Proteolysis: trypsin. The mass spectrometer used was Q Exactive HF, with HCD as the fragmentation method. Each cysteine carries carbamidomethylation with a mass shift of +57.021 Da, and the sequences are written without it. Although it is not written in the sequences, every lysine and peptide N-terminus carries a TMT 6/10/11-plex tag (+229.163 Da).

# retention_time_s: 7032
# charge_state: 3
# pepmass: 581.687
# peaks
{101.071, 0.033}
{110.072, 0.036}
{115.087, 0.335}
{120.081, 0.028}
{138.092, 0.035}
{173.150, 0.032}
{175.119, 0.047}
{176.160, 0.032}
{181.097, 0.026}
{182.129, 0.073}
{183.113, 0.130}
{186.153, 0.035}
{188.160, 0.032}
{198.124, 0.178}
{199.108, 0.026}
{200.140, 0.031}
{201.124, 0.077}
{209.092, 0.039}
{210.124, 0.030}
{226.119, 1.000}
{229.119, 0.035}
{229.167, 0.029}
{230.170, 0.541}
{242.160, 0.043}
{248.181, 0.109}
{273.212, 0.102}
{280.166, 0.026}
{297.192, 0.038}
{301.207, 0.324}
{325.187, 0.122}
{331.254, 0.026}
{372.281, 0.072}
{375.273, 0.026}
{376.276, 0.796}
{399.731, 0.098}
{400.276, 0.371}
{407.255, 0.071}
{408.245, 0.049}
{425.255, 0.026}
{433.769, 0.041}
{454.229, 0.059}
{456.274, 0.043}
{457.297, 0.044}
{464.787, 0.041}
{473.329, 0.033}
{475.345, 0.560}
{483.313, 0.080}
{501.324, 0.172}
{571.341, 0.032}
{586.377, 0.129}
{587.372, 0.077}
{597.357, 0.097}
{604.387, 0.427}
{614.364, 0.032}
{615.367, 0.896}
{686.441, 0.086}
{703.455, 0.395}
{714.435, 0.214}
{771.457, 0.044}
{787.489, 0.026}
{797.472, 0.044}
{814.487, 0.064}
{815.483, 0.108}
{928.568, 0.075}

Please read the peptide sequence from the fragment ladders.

Neutral precursor mass: 1742.039 Da, from m/z 581.687 at charge 3+.

y ions, from the C-terminus, starting at water plus a proton (19.018):
y1 376.276: +357.258 = K(+229.16)
y2 475.345: +99.069 = V
y3 604.387: +129.042 = E
y4 703.455: +99.068 = V
y6 928.568: +225.113 = maybe P + Q; order not shown
MH+ minus the last y ion: 814.48 = a gap, left open

From the N-terminus, the b series, with one proton (1.007) as its origin:
b1 301.207: +300.200 = A with the terminal +229.16
b2 400.276: +99.069 = V
b3 501.324: +101.048 = T
b4 615.367: +114.043 = N
b5 714.435: +99.068 = V
b6 815.483: +101.048 = T

What the steps support is AVTNVT(225.113 Da)VEVK; they leave the rest open.

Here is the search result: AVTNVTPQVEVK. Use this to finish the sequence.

PQ weighs 225.111, for the gap of 225.113.
The whole peptide comes to 1742.034 Da, against 1742.039 measured.

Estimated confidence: 99%
Peak labels: {"226.119": "int(PQ)", "615.367": "b4", "376.276": "y1", "475.345": "y2", "230.170": "cleaved tag", "604.387": "y3", "703.455": "y4", "400.276": "b2", "301.207": "b1", "714.435": "b5", "198.124": "int(PQ-CO)", "501.324": "b3", "183.113": "int(VT-H2O)", "586.377": "y3-H2O", "325.187": "int(PQV)", "815.483": "b6", "273.212": "a1", "597.357": "b4-H2O", "686.441": "a5", "483.313": "b3-H2O", "201.124": "int(VT)", "587.372": "a4", "928.568": "y6", "372.281": "a2", "407.255": "y5-H2O(2+)", "814.487": "y5-NH3", "454.229": "int(PQVE)", "797.472": "b6-H2O", "456.274": "y6-NH3(2+)", "464.787": "y6(2+)", "229.119": "int(VE)", "473.329": "a3", "101.071": "immonium Q", "181.097": "int(TP-H2O)", "787.489": "a6", "199.108": "int(TP)"}